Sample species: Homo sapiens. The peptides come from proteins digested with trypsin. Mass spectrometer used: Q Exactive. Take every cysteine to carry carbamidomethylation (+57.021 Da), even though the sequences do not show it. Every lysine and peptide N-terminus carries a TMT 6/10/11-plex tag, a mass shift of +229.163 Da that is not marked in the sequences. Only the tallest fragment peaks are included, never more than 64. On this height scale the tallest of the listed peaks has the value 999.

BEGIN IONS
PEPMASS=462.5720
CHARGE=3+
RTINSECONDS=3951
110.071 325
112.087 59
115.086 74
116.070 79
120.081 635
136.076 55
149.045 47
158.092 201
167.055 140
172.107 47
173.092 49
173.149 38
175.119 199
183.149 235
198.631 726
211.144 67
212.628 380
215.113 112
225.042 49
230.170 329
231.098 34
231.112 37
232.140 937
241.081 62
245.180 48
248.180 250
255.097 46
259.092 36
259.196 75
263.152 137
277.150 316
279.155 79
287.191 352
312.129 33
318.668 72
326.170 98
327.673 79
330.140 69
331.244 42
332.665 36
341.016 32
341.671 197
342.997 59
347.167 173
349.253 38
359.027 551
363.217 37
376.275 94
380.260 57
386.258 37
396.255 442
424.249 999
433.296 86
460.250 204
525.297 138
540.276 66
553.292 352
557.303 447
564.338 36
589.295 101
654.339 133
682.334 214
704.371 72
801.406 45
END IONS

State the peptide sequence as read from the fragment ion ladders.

The precursor m/z of 462.5720 at charge 3+ translates to a neutral mass of 1384.694 Da.

Stepping through the y ions from the C-terminus, beginning from water plus a proton (19.018):
y1 175.119: +156.101 = R
y2 232.140: +57.021 = G
y3 347.167: +115.027 = D
y4 460.250: +113.083 = L/I
y5 557.303: +97.053 = P
y6 704.371: +147.068 = F
The gap from the last y ion to the whole peptide (MH+) is 681.33, which corresponds to an unresolved gap

b series, read from the N-terminus, beginning at a proton (1.007):
b1 287.191: +286.184 = G with the terminal +229.16
b2 424.249: +137.058 = H
b3 553.292: +129.043 = E
b4 682.334: +129.042 = E

The peptide assignment is GHEEFPLDGR, for which the calculated mass is 1384.694 Da. The masses do not tell L from I, so that choice is not read from the ladders.

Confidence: near certain
Peak annotations: 424.249 b2, 232.140 y2, 120.081 imm F, 557.303 y5, 396.255 a2, 212.628 b2^2, 287.191 b1, 553.292 b3, 230.170 intact tag, 110.071 imm H, 277.150 b3^2, 183.149 int(PL-CO), 682.334 b4, 460.250 y4, 158.092 y1-NH3, 175.119 y1, 341.671 b4^2, 347.167 y3, 525.297 a3, 654.339 a4, 215.113 y2-NH3, 326.170 int(PLD), 279.155 y5^2, 259.196 a1, 704.371 y6, 330.140 y3-NH3, 211.144 int(PL), 540.276 y5-NH3, 241.081 int(EE-H2O), 112.087 imm R-NH3, 259.092 int(EE), 332.665 b4-H2O^2, 231.098 int(EE-CO)